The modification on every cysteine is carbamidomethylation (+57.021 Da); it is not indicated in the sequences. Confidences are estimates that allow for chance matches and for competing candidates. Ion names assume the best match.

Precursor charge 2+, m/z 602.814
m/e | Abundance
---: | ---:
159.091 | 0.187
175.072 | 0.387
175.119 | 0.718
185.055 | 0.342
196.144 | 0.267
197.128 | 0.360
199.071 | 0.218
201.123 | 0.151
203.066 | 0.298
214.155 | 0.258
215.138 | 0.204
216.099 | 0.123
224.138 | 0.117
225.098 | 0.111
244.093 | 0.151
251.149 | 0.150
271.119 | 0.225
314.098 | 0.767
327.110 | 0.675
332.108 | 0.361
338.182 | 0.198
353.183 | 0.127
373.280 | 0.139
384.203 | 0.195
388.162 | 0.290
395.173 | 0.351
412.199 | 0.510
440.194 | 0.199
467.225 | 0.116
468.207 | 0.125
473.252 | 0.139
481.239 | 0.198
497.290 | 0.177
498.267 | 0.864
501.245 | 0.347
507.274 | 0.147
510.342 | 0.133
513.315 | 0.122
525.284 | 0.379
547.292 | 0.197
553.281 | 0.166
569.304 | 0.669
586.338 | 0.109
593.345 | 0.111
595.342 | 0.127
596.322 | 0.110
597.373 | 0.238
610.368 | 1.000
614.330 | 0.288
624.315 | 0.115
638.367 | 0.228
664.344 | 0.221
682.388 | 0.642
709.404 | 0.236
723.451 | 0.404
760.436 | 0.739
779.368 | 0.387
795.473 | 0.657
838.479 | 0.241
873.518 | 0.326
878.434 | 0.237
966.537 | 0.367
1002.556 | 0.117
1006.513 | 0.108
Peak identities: 373.280 [y3], 510.342 [y4], 597.373 [y5], 760.436 [y6], 873.518 [y7], 1002.556 [y8], 203.066 [b2], 332.108 [b3], 185.055 [b2-H2O], 314.098 [b3-H2O], 175.072 [a2], 338.182 [internal-SHL], 388.162 [internal-YSH], 501.245 [internal-IYSH]
Peptide candidates: {"DSEIYSHLLK": "99%"}
Modified residues: none
Molecular formula: C54H85N13O18
Calculated mass: 1203.6136 Da
Intensity explained: 25%
Peptide ends: one end was not made by the enzyme
Order not shown by the fragments: D1-S2, L8-K10

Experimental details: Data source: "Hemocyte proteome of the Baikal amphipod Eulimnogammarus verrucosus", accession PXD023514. Descriptive proteome of circulating hemocytes from the Lake Baikal endemic amphipod Eulimnogammarus verrucosus, to catalogue hemocyte proteins including immune-related ones. Two protein extracts were prepared, one with and one without SDS to improve membrane protein recovery, each measured in three technical replicates. Recorded for this sample: organism: Eulimnogammarus verrucosus; material: hemocytes. Cleavage enzyme: trypsin. These spectra were measured on Q Exactive.